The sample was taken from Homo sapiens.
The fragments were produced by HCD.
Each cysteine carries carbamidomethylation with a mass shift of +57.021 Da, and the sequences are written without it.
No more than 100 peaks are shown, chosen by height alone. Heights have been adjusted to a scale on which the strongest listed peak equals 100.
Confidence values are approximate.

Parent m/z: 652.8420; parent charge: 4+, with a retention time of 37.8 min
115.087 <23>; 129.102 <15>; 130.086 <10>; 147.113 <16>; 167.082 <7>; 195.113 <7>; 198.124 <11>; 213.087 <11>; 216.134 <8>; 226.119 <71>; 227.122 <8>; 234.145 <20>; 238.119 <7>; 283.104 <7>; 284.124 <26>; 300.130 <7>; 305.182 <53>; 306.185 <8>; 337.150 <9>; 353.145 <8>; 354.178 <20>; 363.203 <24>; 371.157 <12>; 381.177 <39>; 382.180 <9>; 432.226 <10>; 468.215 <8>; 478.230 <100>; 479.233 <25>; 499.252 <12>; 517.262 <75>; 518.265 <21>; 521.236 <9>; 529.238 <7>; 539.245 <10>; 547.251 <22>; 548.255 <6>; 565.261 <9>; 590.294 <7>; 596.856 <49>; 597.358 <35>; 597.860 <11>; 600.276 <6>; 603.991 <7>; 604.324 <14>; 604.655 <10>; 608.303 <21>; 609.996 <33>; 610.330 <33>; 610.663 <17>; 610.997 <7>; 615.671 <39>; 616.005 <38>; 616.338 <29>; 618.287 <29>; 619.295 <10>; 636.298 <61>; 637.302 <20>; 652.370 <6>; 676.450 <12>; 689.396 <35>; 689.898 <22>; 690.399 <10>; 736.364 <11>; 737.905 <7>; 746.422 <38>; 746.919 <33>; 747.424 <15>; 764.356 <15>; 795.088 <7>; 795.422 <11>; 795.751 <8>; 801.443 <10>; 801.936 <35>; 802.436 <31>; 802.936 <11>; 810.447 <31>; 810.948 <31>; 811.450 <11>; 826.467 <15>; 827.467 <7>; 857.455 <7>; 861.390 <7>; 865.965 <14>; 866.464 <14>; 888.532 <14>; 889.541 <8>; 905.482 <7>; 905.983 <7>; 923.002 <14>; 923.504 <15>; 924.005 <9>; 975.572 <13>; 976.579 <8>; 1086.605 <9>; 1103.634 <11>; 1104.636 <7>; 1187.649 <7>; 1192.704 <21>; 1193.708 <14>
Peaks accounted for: [(147.11, "y1 +K"), (234.15, "y2 +S"), (305.18, "y3 +A"), (517.26, "y5 +PD"), (826.47, "y8 +PLV"), (1192.70, "y11 +PLR"), (596.86, "y11++"), (689.40, "y13++ +GQ"), (746.42, "y14++ +N"), (810.45, "y15++ +Q"), (923.00, "y17++ +PQ"), (615.67, "y17+++"), (795.09, "y23+++"), (226.12, "b3 +GAP"), (764.36, "b9"), (129.10, "y1-H2O"), (130.09, "y1-NH3"), (216.13, "y2-H2O"), (499.25, "y5-H2O"), (737.91, "y14-NH3++"), (801.44, "y15-H2O++"), (801.94, "y15-NH3++"), (865.97, "y16-NH3++"), (198.12, "a3"), (736.36, "a9"), (195.11, "int PP"), (213.09, "int PD"), (284.12, "int PAD"), (300.13, "int QNG"), (354.18, "int PQQ"), (363.20, "int APPP"), (371.16, "int PADS"), (381.18, "int PPAD"), (478.23, "int PPPAD"), (539.25, "int PPADSA"), (565.26, "int PPPADS"), (676.45, "int PLRPLV"), (227.12, "b3 iso1"), (306.19, "y3 iso1"), (382.18, "int PPAD iso1"), (479.23, "int PPPAD iso1"), (518.27, "y5 iso1"), (597.36, "y11++ iso1"), (597.86, "y11++ iso2"), (616.01, "y17+++ iso1"), (616.34, "y17+++ iso2"), (689.90, "y13++ iso1"), (690.40, "y13++ iso2"), (746.92, "y14++ iso1"), (747.42, "y14++ iso2"), (795.42, "y23+++ iso1"), (795.75, "y23+++ iso2"), (802.44, "y15-NH3++ iso1"), (802.94, "y15-NH3++ iso2"), (810.95, "y15++ iso1"), (811.45, "y15++ iso2"), (827.47, "y8 iso1"), (866.46, "y16-NH3++ iso1"), (923.50, "y17++ iso1"), (924.01, "y17++ iso2"), (1193.71, "y11 iso1")]
Ranking:
1. GAPPPADSAPQQNGQPLRPLVPDASK (almost certain)
Elemental formula: C113H182N34O37 | Explained intensity: 72% | From protein: PDZ and LIM domain protein 7 (PDLIM7, Q9NR12) | Position in protein: 120-145 | Species: Homo sapiens